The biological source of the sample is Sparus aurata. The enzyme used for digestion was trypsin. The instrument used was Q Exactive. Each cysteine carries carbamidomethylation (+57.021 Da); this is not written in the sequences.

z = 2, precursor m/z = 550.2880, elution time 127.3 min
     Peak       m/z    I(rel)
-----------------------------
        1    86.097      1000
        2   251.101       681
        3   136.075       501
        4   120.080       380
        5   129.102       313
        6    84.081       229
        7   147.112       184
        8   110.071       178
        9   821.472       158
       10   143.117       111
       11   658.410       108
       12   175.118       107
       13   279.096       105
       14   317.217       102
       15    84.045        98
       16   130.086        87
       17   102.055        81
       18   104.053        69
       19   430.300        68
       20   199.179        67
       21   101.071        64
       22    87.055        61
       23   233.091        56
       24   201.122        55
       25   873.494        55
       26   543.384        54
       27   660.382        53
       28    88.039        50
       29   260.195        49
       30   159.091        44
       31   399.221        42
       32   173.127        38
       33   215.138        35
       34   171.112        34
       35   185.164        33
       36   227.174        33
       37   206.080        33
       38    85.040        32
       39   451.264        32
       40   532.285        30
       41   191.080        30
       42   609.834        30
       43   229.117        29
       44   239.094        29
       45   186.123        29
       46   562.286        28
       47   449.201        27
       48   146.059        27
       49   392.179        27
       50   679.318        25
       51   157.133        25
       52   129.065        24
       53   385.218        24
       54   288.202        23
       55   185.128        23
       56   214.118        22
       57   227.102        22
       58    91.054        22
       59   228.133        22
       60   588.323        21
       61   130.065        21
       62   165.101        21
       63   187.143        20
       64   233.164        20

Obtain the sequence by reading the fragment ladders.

Taking the precursor at m/z 550.2880 with its charge of 2+, we get a neutral mass of 1098.561 Da.

y ladder, read from the C-terminal end, beginning with water plus a proton (19.018):
y1 147.112: +128.094 = K
y2 260.195: +113.083 = L/I
y3 317.217: +57.022 = G
y4 430.300: +113.083 = L/I
y5 543.384: +113.084 = L/I
y6 658.410: +115.026 = D
y7 821.472: +163.062 = Y
From the last y ion up to MH+: 278.10 = a gap consistent with D + Y, or F + M

Sequence with mass gaps: [gap 278.10]YDLLGLK. Mass does not tell L from I, so L stands for either.

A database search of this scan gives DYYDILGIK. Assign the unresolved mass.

Gap 278.10 -> DY (278.090)
Peptide mass: 1098.560 Da (calculated).

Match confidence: 0.99
Peak identities: 84.081 -> Imm-K-NH3 | 86.097 -> Imm-L/I | 88.039 -> a1 | 129.102 -> y1-H2O | 130.086 -> y1-NH3 | 136.075 -> Imm-Y | 143.117 -> LG-CO internal | 147.112 -> y1 | 171.112 -> LG internal | 199.179 -> IL-CO internal | 201.122 -> DI-CO internal | 227.174 -> IL internal | 229.117 -> DI internal | 251.101 -> a2 | 260.195 -> y2 | 279.096 -> b2 | 317.217 -> y3 | 392.179 -> YDI internal | 399.221 -> DILG internal | 430.300 -> y4 | 543.384 -> y5 | 658.410 -> y6 | 821.472 -> y7